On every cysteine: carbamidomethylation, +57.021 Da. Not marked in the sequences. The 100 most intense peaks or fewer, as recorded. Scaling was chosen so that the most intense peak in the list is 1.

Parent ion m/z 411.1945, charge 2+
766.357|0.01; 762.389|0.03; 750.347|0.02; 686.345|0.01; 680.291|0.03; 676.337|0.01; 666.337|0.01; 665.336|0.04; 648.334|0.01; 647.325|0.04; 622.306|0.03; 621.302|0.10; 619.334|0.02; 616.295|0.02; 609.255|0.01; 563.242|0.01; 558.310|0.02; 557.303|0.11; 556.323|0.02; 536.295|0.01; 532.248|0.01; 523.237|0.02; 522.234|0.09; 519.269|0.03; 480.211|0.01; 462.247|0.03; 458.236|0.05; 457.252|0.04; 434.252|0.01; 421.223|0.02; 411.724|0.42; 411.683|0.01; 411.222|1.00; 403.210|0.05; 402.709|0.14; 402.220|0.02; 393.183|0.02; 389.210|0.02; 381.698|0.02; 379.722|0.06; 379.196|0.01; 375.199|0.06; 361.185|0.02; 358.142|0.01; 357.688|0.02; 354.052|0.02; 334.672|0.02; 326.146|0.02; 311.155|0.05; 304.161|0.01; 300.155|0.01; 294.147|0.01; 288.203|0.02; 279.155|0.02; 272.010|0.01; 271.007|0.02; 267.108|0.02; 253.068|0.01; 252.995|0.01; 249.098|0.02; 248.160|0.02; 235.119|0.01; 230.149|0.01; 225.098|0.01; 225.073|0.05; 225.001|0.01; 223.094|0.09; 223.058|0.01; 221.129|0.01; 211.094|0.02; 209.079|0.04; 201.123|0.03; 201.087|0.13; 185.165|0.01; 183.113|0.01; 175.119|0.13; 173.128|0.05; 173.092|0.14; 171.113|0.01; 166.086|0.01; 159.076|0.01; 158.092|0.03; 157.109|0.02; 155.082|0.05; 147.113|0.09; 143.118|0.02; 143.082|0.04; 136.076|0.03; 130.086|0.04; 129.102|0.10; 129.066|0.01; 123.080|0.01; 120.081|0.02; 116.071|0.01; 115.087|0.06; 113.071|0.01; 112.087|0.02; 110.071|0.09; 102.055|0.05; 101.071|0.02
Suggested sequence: AEVM[+15.9949]AER (0.99)
Modifications: oxidation on M4
Molecular formula: C32H56N10O13S
Mass error: -0.6 ppm
Bonds covered: 6 of 6
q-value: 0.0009
Identified fragments: a2 173.092, b2 201.087, y1 175.119, y5-CH4SO 557.303, y5 621.302, y4 522.234, y3 375.199, y4-CH4SO 458.236, y5++ 311.155, immonium E 102.055, y5 isotope 622.306, y1-NH3 158.092, immonium R-NH3 112.087, y5-CH4SO isotope 558.310, y4 isotope 523.237, y5-CH4SO++ 279.155, y6 750.347, y1-H2O 157.109, parent-CH4SO++ 379.196, y6-CH4SO 686.345, y2 304.161, b3 300.155

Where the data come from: The digest was prepared with trypsin. Measured on Orbitrap Exploris 480 (HCD).